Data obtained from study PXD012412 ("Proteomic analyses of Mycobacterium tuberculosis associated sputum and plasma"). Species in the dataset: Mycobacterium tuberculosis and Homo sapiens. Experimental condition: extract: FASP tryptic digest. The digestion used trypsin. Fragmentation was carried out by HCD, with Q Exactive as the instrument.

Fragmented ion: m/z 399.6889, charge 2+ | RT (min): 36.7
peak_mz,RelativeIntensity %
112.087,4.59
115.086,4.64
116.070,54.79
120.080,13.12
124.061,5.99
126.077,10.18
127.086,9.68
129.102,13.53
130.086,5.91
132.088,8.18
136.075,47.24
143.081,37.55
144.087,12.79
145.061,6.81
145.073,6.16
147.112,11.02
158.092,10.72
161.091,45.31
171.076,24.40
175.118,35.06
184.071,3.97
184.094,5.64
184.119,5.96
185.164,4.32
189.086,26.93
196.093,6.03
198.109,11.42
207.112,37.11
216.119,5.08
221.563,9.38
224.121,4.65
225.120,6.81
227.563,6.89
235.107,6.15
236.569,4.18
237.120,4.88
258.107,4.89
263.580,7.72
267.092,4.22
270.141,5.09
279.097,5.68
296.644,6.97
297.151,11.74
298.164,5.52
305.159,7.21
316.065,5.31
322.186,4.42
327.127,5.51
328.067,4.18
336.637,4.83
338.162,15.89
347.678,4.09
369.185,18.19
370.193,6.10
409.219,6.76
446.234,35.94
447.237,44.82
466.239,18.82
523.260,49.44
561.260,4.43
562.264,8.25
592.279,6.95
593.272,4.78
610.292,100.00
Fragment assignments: imm. R-NH3 = 112.087, imm. F = 120.080, y1-NH3 = 158.092, a2 = 161.091, b2-H2O = 171.076, y1 = 175.118, b2 = 189.086, b3-H2O = 258.107, y6-H2O²⁺ = 296.644, y2-NH3 = 305.159, y2 = 322.186, y3 = 409.219, y4 = 466.239, y5 = 523.260, y6-H2O = 592.279, y6 = 610.292
First choice: STSGGSFR
Certainty: almost certain
PTMs: none
Molecular formula: C32H51N11O13
Monoisotopic mass: 797.3668 Da
Cleavages seen: 6 of 7
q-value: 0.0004